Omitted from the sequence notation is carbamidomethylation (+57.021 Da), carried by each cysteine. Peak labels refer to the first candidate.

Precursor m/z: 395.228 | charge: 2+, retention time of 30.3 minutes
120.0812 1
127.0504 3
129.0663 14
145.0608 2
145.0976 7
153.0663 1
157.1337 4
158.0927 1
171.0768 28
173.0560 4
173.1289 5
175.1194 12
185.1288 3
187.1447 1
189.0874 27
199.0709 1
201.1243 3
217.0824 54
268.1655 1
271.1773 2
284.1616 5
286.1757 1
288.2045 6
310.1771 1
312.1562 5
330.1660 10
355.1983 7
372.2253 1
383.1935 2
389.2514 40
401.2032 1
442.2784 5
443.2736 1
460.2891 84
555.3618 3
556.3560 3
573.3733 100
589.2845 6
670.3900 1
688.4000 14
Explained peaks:
y1	175.1194
y2	288.2045
y3	389.2514
y4	460.2891
y5	573.3733
y6	688.4000
b2	217.0824
b3	330.1660
b4	401.2032
y1-NH3	158.0927
y2-NH3	271.1773
y3-NH3	372.2253
y4-H2O	442.2784
y5-H2O	555.3618
y6-H2O	670.3900
b2-H2O	199.0709
b3-H2O	312.1562
b4-H2O	383.1935
a2	189.0874
internal LA-CO	157.1337
internal LA	185.1288
internal LAT-H2O	268.1655
internal LAT	286.1757
Assignment: TDLATLR, 99%
Modified residues: none | Elemental formula: C33H60N10O12 | Matched intensity: 80% | Bond coverage: 6 of 6 | Protein: Rho-related GTP-binding protein RhoN (RND2, P52198) | Position in protein: 125-131 | Protein's organism: Homo sapiens | Observed mass: 788.441 Da | Residues the ladder does not order: none

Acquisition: Derived from Homo sapiens. Proteins were proteolysed with trypsin. Fragment ions were generated by HCD.